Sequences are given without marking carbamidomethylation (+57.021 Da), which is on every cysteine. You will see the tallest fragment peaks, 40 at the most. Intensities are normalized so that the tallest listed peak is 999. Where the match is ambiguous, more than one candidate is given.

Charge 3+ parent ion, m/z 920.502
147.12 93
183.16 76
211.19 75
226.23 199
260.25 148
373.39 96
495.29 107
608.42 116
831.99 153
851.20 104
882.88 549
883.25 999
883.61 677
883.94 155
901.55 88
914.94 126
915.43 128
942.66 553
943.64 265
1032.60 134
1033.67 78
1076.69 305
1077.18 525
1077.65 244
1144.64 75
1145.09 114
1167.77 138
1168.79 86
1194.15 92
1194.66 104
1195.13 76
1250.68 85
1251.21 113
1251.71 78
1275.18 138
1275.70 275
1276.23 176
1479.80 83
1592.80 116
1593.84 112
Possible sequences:
#1 IPGPNEPLTISETENPKPSGTQVLLK (90%)
Modified residues: none | Elemental formula: C122H203N31O41 | Theoretical neutral mass: 2758.4753 Da | Intensity explained: 51% | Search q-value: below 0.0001 | Observed mass: 2758.484 Da | Order not fixed by the main ion series: G3-E6, P7-I10, S11-N15, P16-K17, P18-Q22
Fragment annotation: 147.12 y1, 260.25 y2, 373.39 y3, 942.66 y9, 1167.77 y11, 1076.69 y20++, 1275.18 y24++, 883.25 y25+++, 211.19 b2, 608.42 b6, 1032.60 b10, 1592.80 b15, 1144.64 b22++, 1194.15 b23++, 1250.68 b24++, 901.55 b9-H2O, 183.16 a2, 914.94 precursor-H2O+++, 943.64 y9 13C, 1033.67 b10 13C, 1168.79 y11 13C, 1593.84 b15 13C

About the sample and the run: Origin (species): Nitrosopumilus maritimus SCM1. Experimental condition: strain: SCM1; material: whole cells; medium: trace metal clean medium with 1 mM ammonia. The protease here was trypsin. Measurements were performed with Orbitrap Fusion as the instrument. Low-resolution MS/MS; allow 0.5 m/z on fragment masses.